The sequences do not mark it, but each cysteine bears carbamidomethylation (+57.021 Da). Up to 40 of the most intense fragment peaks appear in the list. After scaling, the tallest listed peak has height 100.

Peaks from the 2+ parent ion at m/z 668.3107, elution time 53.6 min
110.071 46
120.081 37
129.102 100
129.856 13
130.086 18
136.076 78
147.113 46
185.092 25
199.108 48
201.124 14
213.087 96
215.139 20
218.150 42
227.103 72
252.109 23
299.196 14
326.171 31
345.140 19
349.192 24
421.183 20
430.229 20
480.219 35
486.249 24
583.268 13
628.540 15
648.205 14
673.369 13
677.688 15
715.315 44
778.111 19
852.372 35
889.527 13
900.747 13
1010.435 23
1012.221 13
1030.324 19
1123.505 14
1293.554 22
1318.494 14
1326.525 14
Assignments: y1 +K = 147.113, y2 +A = 218.150, y3 +M = 349.192, y4 +H = 486.249, y6 +N[Deamidated]N = 715.315, y7 +H = 852.372, b2 +PD = 213.087, b3 +L = 326.171, y1-H2O = 129.102, y1-NH3 = 130.086, y2-NH3 = 201.124, y5-NH3 = 583.268, a2 = 185.092, internal-NH = 252.109, immonium H = 110.071
Shortlist:
#1 PDLSAHN[Deamidated]NHMAK (about even, 55%)
#2 PDLSAHNN[Deamidated]HMAK (about even, 40%)
These differ only in where the modification sits.
Source protein: Creatine kinase B-type (CKB, P12277)
Position in protein: 21-32
Precursor neutral mass: 1334.607 Da

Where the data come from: The origin of the sample is Homo sapiens. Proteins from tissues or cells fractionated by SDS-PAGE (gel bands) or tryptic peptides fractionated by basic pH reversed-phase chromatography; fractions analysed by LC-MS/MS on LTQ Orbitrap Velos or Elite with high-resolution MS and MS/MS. Conditions of this sample: clinical group: histologically normal; time: adult; material: urinary bladder; extract: basic reversed-phase peptide fractionation; method: basic reversed-phase fractionation, LTQ Orbitrap Elite; fraction: 03. Fragmentation by HCD.